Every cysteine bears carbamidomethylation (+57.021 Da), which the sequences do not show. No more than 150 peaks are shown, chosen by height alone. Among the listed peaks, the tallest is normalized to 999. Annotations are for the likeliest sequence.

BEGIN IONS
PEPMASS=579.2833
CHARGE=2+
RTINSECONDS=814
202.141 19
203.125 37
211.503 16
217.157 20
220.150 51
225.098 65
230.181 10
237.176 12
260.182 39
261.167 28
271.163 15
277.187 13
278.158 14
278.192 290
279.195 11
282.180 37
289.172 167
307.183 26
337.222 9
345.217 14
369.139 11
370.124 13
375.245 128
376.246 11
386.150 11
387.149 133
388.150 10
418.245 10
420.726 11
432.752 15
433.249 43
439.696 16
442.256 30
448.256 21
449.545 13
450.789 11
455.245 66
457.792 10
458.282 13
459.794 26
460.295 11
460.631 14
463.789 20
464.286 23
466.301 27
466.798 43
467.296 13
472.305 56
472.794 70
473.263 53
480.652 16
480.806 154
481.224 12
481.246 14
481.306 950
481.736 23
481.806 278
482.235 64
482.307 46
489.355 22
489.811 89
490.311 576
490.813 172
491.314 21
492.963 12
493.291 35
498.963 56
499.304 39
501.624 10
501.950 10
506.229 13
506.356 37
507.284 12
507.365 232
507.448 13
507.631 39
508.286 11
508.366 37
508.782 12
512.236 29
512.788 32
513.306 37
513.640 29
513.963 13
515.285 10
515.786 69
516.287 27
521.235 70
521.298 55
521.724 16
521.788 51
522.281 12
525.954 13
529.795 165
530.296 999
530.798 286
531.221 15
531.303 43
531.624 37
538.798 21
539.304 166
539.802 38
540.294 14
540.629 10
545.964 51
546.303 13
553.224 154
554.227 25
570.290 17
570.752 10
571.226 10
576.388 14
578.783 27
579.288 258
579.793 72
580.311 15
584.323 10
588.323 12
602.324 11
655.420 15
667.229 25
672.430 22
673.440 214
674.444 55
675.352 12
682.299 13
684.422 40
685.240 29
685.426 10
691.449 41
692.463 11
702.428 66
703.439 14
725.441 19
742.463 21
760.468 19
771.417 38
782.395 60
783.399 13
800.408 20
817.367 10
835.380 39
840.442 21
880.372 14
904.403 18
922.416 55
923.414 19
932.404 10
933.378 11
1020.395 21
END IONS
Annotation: 530.296: p-H3PO4 2+ | 278.192: y2 | 530.798: p-H3PO4 2+ 13C | 507.365: y4 | 673.440: y6-H3PO4 | 289.172: b3-H3PO4 | 553.224: b5-H3PO4 | 387.149: b3 | 782.395: b7-H3PO4 | 674.444: y6-H3PO4 13C | 220.150: b2 | 531.303: p-H3PO4 2+ 13C2 | 260.182: y2-H2O | 771.417: y6 | 203.125: b2-NH3 | 261.167: y2-NH3 | 554.227: b5-H3PO4 13C | 489.355: y4-H2O | 840.442: y7-H3PO4 | 202.141: b2-H2O | 576.388: y5-H3PO4 | 880.372: b7 | 783.399: b7-H3PO4 13C | 370.124: b3-NH3 | 279.195: y2 13C | 420.726: y7-H3PO4 2+ | 369.139: b3-H2O | 388.150: b3 13C | 337.222: y6-H3PO4 2+
Match: GR(+6)S(ph)PS(ph)PK(+4)PR(+6)
Probability: 99%
Modified residues: a heavy SILAC label on R2, phosphorylation on S3, phosphorylation on S5, a SILAC label on K7 and a heavy SILAC label on R9; Molecular formula: C29[13C]12H70[2H]4N16O18P2; Mass error: +2.1 ppm; Explained intensity: 34%; Cleavages seen: 4 of 8; Protein match: Serine/arginine repetitive matrix protein 2 (SRRM2, Q9UQ35); Position in protein: 1760-1768; Organism: Homo sapiens; Order taken from the database: G1-R2, P4-S5, P6-K7, P8-R9

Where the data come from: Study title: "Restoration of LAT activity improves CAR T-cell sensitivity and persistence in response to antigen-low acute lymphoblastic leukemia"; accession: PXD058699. Taxonomy: Homo sapiens. Sample conditions: strain: Jurkat (CD22BBz CAR clone) co-incubated with NALM6; material: cells; time: 15 min co-incubation; extract: phosphopeptides (TiO2 and Fe-NTA enrichment); fraction: high pH fraction 11. Digest: trypsin. Run on Q Exactive HF-X, fragmented with HCD.